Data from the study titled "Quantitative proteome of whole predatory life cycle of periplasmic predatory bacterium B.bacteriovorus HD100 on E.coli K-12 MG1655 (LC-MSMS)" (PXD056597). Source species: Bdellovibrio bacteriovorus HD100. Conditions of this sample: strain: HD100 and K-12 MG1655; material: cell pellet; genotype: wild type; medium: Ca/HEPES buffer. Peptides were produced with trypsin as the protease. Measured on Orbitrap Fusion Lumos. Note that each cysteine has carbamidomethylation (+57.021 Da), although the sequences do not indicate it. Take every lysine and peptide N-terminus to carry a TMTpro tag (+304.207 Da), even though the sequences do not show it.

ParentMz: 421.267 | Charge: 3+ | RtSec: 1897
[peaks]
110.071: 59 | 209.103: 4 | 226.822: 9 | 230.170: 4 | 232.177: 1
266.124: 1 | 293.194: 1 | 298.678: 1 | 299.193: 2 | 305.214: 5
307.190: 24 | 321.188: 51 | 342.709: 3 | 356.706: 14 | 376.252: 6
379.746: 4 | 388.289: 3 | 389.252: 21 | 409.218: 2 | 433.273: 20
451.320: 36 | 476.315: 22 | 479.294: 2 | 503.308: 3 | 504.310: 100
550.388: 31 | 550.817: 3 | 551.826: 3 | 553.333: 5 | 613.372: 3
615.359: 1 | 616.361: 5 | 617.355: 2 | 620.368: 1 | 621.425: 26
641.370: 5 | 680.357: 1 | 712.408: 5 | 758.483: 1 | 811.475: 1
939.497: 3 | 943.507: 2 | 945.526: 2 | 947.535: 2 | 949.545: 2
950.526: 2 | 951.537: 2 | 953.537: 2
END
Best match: AGAHAVK
Probability: 0.99
Modified residues: only the fixed ones
Formula: C44[13C]14H98N12[15N]4O14
Theoretical neutral mass: 1260.7800 Da
Intensity explained: 78%
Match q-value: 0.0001
Protein match: 3-methyl-2-oxobutanoate hydroxymethyltransferase (panB, Q6MHI3)
Residues: 105-111
Precursor neutral mass: 1260.779 Da
Residues the ladder does not order: none
Fragment ions:
451.32	y1
550.39	y2
621.43	y3
758.48	y4
379.75	y4(2+)
376.25	b1
433.27	b2
504.31	b3
641.37	b4
321.19	b4(2+)
712.41	b5
356.71	b5(2+)
811.48	b6
476.32	a3
613.37	a4
209.10	int(AH)
266.12	int(GAH)
110.07	imm H
305.21	tag ion